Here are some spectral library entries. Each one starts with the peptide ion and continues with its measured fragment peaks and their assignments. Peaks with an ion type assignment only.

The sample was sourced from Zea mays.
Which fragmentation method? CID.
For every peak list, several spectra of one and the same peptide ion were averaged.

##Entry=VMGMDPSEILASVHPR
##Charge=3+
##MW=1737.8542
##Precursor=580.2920
          mass/charge    Relative intensity                 label
=================================================================
              314.128                   408          internal PSE
              409.224                   788                    y3
              435.132                   762         internal MGMD
              595.317                   766                    y5
              603.323                   466                 y11++
              660.832                   379                 y12++
              666.355                   798                    y6
              726.354                   236                 y13++
              745.854                   330             y14-H2O++
              754.866                   427                 y14++
              779.444                  1000                    y7
              829.305                   251                b8-H2O
             1108.595                   475                   y10
Certainty: very strong, 99%